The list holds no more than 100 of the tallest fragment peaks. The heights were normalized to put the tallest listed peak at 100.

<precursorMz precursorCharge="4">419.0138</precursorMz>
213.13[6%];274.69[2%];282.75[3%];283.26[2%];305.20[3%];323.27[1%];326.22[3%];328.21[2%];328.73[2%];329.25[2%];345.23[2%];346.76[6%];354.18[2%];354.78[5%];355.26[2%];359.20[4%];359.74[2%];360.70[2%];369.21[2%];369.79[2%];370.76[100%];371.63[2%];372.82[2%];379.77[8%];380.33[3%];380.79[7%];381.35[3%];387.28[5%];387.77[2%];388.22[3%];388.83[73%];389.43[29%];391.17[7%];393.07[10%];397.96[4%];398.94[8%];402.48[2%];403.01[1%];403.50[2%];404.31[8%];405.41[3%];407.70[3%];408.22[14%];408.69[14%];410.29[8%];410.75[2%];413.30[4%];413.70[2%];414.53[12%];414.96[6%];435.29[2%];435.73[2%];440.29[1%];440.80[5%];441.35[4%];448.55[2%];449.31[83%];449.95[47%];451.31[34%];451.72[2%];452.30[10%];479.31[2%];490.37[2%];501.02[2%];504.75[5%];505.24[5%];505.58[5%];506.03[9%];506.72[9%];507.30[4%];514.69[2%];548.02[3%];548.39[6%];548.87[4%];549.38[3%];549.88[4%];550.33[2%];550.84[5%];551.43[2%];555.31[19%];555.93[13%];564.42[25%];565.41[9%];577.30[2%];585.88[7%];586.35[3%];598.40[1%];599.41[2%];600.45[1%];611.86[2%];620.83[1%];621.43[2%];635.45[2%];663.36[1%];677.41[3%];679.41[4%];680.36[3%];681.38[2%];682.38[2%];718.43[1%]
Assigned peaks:
370.76	b7+++
449.31	b5++
388.83	y4++
451.31	y1
564.42	y2
555.31	b7++
414.53	precursor-H2O++++
565.41	y2 M+1
404.31	b1
679.41	y3
Candidate peptides:
#1 [+304.2071]-VVTRHPDLK[+304.2071] [almost certain]
Modifications: a TMTpro tag on the N-terminus and a TMTpro tag on K9 | Monoisotopic mass: 1672.0281 Da | Precursor error: -1.2 ppm | Matched intensity: 47% | Cleavages seen: 5 of 8 | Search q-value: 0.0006 | Protein: Calpain small subunit 1 (CAPNS1, P04632) | Neutral mass: 1672.026 Da | Residues the ladder does not order: V2-H5

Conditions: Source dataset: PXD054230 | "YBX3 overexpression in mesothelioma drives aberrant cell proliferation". This sample is of Homo sapiens origin. The sample: material: cultured cells; mixed conditions: mesothelioma patient-derived cell lines 7T, 8T, 13T and healthy primary control cells. Digestion was done with trypsin. Instrument: Orbitrap Fusion Lumos (fragmentation by CID). The fragment scans are low resolution (about ±0.5 m/z).